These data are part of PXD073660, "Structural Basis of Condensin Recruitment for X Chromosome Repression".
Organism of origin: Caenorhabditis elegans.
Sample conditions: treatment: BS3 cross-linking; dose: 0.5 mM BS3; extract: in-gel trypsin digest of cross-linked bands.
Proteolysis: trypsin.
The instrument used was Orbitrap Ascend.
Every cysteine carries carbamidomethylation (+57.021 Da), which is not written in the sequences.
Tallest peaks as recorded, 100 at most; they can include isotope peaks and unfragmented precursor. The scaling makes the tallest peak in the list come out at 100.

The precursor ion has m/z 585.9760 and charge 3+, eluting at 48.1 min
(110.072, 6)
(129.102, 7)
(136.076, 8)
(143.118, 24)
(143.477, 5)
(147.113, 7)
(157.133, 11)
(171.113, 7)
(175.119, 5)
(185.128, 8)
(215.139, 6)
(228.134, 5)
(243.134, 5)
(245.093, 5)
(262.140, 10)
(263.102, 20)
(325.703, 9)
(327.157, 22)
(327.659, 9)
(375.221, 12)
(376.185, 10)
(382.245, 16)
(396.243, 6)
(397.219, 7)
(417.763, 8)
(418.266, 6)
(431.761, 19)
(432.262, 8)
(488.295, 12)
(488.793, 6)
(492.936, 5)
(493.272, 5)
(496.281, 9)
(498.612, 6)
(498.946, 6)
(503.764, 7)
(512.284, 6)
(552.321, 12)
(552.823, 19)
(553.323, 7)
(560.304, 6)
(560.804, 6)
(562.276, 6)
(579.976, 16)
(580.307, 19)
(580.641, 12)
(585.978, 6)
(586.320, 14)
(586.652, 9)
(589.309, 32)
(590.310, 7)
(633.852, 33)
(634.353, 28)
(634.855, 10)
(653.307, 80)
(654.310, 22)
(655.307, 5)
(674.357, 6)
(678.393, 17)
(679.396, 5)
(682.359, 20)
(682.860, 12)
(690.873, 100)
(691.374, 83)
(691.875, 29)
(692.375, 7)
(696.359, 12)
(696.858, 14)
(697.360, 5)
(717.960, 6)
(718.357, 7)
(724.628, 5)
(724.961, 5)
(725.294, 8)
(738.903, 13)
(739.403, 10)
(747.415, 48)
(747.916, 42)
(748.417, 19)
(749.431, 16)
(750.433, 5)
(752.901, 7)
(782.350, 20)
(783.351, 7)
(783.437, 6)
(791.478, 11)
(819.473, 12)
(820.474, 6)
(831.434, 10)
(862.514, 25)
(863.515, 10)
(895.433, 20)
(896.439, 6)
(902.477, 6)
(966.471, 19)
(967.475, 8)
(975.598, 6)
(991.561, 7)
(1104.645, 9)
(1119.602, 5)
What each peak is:
ion	m/z
y1	147.113
y2	262.140
y3	375.221
y4	512.284
y7	819.473
y8^2	488.295
y9^2	552.321
y10^2	633.852
y11^2	690.873
y12^2	747.415
y12^3	498.612
b2	263.102
b3	376.185
y1-H2O	129.102
b2-H2O	245.093
precursor-H2O^3	579.976
precursor-NH3^3	580.307
precursor^3	585.978
int NYQR	562.276
H immonium	110.072
Y immonium	136.076
y8^2 iso1	488.793
y12^3 iso1	498.946
precursor-NH3^3 iso1	580.641
y10^2 iso1	634.353
y10^2 iso2	634.855
y11^2 iso1	691.374
y11^2 iso2	691.875
y11^2 iso3	692.375
y12^2 iso1	747.916
y12^2 iso2	748.417
y7 iso1	820.474
Putative peptide: (fo)-YALNYQRPPLHIDK
Match confidence: fairly high
Calculated mass: 1754.9104 Da | Precursor mass error: -2.4 ppm | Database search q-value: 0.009 | From protein: Mitotic chromosome and X-chromosome-associated protein mix-1 (mix-1, Q09591) | Residues: 507-520 | Order not shown by the fragments: Y1-A2, P8-L10